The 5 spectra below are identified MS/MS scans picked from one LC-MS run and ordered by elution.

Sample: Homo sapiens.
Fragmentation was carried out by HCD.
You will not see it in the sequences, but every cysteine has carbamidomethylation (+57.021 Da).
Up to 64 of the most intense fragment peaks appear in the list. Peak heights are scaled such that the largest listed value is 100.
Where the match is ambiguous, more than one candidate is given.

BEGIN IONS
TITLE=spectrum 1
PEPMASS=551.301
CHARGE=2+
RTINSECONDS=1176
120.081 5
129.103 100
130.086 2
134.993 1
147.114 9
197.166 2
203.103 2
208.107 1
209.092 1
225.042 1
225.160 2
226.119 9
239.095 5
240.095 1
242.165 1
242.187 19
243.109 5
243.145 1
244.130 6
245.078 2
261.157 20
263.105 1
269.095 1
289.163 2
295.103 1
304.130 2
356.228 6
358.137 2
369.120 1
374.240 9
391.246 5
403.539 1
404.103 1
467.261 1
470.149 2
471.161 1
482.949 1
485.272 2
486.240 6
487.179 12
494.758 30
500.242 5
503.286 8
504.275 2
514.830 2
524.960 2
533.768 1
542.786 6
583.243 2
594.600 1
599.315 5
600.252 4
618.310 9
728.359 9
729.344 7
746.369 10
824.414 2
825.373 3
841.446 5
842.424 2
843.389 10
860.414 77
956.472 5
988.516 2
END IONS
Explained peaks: 147.114 [y1 +K], 261.157 [y2 +N], 374.240 [y3 +I], 503.286 [y4 +E], 618.310 [y5 +D], 746.369 [y6 +Q], 860.414 [y7 +N], 988.516 [y8 +K], 494.758 [y8 2+], 242.187 [b2 +LK], 356.228 [b3 +N], 599.315 [b5 +QD], 728.359 [b6 +E], 841.446 [b7 +I], 129.103 [y1-H2O], 130.086 [y1-NH3], 243.145 [y2-H2O], 244.130 [y2-NH3], 485.272 [y4-H2O], 729.344 [y6-NH3], 843.389 [y7-NH3], 486.240 [y8-NH3 2+], 225.160 [b2-NH3], 467.261 [b4-NH3], 824.414 [b7-NH3], 542.786 [p-NH3 2+], 243.109 [internal-NQ], 245.078 [internal-DE], 358.137 [internal-NQD], 487.179 [internal-NQDE]
Peptide matches: {"LKNQDEINK": "99%"}

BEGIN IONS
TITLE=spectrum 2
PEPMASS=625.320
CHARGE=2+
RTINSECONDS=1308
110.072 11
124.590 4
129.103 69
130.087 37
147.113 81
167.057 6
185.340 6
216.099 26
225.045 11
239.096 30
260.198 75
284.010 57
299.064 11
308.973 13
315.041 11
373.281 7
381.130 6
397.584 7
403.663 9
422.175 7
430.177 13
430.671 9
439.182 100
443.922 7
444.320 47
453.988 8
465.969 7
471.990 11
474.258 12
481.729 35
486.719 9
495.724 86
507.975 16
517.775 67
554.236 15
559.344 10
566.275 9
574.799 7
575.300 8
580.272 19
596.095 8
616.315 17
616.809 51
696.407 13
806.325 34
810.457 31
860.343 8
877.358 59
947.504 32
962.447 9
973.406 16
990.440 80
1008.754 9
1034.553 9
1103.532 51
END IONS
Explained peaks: 147.113 [y1 +K], 260.198 [y2 +L], 373.281 [y3 +L], 444.320 [y4 +A], 559.344 [y5 +D], 696.407 [y6 +H], 810.457 [y7 +N], 947.504 [y8 +H], 474.258 [y8 2+], 1034.553 [y9 +S], 517.775 [y9 2+], 574.799 [y10 2+ +N], 216.099 [b2 +TN], 554.236 [b5 +SHN], 806.325 [b7 +HD], 403.663 [b7 2+], 877.358 [b8 +A], 439.182 [b8 2+], 990.440 [b9 +L], 495.724 [b9 2+], 1103.532 [b10 +L], 129.103 [y1-H2O], 130.087 [y1-NH3], 566.275 [y10-NH3 2+], 422.175 [b4-H2O], 860.343 [b8-NH3], 430.177 [b8-H2O 2+], 430.671 [b8-NH3 2+], 973.406 [b9-NH3], 486.719 [b9-H2O 2+], 962.447 [a9], 616.315 [p-H2O 2+], 616.809 [p-NH3 2+], 110.072 [imm(H)], 575.300 [y10 2+ isotope]
Peptide matches: {"TNSHNHDALLK": "99%"}

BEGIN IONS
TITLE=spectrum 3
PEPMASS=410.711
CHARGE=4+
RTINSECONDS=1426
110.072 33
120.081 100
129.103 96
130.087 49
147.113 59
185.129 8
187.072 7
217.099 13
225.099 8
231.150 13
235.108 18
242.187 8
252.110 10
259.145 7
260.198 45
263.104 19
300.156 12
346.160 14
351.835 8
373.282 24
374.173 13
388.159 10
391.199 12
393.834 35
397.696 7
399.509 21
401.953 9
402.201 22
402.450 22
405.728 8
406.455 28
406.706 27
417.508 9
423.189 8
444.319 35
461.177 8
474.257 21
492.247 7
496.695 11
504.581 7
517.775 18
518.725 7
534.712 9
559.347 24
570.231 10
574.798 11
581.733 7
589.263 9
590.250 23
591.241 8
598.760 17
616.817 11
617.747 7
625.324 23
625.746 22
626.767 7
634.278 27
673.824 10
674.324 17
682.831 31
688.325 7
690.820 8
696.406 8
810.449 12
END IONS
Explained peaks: 147.113 [y1 +K], 260.198 [y2 +L], 373.282 [y3 +L], 444.319 [y4 +A], 559.347 [y5 +D], 696.406 [y6 +H], 810.449 [y7 +N], 405.728 [y7 2+], 474.257 [y8 2+ +H], 517.775 [y9 2+ +S], 574.798 [y10 2+ +N], 625.324 [y11 2+ +T], 682.831 [y12 2+ +D], 504.581 [y13 3+ +F], 391.199 [b3 +KFD], 492.247 [b4 +T], 598.760 [b10 2+], 399.509 [b10 3+], 634.278 [b11 2+ +A], 423.189 [b11 3+], 690.820 [b12 2+ +L], 129.103 [y1-H2O], 130.087 [y1-NH3], 242.187 [y2-H2O], 673.824 [y12-H2O 2+], 674.324 [y12-NH3 2+], 259.145 [b2-NH3], 374.173 [b3-NH3], 589.263 [b5-NH3], 590.250 [b10-NH3 2+], 406.455 [p-NH3 4+], 185.129 [internal-AL], 187.072 [internal-DA], 225.099 [internal-SH], 235.108 [internal-FD-CO], 252.110 [internal-HN], 263.104 [internal-FD], 300.156 [internal-DAL], 110.072 [imm(H)], 120.081 [imm(F)], 406.706 [p-NH3 4+ isotope]
Peptide matches: {"KFDTNSHNHDALLK": "99%"}

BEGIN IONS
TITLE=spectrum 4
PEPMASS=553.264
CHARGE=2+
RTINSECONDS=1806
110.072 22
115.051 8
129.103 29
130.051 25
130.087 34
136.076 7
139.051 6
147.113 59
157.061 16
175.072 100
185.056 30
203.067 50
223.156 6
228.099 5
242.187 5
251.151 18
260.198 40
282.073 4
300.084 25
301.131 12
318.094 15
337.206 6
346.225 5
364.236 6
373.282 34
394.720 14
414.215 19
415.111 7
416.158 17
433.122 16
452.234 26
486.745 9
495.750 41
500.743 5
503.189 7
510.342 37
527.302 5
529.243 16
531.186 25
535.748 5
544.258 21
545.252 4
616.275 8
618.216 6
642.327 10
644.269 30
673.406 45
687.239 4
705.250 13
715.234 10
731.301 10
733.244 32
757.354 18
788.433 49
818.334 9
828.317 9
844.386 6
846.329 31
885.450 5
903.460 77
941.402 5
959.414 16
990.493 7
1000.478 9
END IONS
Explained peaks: 147.113 [y1 +K], 260.198 [y2 +L], 373.282 [y3 +L], 510.342 [y4 +H], 673.406 [y5 +Y], 337.206 [y5 2+], 788.433 [y6 +D], 394.720 [y6 2+], 903.460 [y7 +D], 452.234 [y7 2+], 990.493 [y8 +S], 495.750 [y8 2+], 203.067 [b2 +DS], 318.094 [b3 +D], 433.122 [b4 +D], 733.244 [b6 +YH], 846.329 [b7 +L], 959.414 [b8 +L], 129.103 [y1-H2O], 130.087 [y1-NH3], 242.187 [y2-H2O], 885.450 [y7-H2O], 486.745 [y8-H2O 2+], 185.056 [b2-H2O], 300.084 [b3-H2O], 415.111 [b4-H2O], 715.234 [b6-H2O], 828.317 [b7-H2O], 941.402 [b8-H2O], 175.072 [a2], 705.250 [a6], 818.334 [a7], 544.258 [p-H2O 2+], 223.156 [internal-HL-CO], 251.151 [internal-HL], 301.131 [internal-YH], 364.236 [internal-HLL], 414.215 [internal-YHL], 416.158 [internal-DYH], 527.302 [internal-YHLL], 529.243 [internal-DYHL], 531.186 [internal-DDYH], 110.072 [imm(H)], 136.076 [imm(Y)]
Peptide matches: {"DSDDYHLLK": "99%"}

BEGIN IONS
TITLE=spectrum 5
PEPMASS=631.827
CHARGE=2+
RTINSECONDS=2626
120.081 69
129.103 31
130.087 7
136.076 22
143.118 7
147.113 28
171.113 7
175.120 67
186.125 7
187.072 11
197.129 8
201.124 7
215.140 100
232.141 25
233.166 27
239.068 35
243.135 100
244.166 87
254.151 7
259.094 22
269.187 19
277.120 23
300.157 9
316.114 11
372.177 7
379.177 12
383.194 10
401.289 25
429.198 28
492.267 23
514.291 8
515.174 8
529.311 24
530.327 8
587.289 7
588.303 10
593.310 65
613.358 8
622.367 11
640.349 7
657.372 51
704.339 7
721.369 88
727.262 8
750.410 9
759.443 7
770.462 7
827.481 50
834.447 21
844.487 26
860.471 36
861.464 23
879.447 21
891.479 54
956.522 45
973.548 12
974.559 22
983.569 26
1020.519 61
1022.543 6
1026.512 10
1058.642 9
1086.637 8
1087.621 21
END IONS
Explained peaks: 175.120 [y1 +R], 232.141 [y2 +G], 379.177 [y3 +M[+15.9949]], 492.267 [y4 +L], 593.310 [y5 +T], 721.369 [y6 +Q], 834.447 [y7 +I], 891.479 [y8 +G], 1020.519 [y9 +E], 243.135 [b2 +LE], 372.177 [b3 +E], 429.198 [b4 +G], 529.311 [y5-CH4SO], 657.372 [y6-CH4SO], 704.339 [y6-NH3], 827.481 [y8-CH4SO], 956.522 [y9-CH4SO], 215.140 [a2], 143.118 [internal-GI-CO], 171.113 [internal-GI], 187.072 [internal-EG], 259.094 [internal-EE], 300.157 [internal-EGI], 316.114 [internal-EEG]
Peptide matches: {"LEEGIQTLM[+15.9949]GR": "99%"}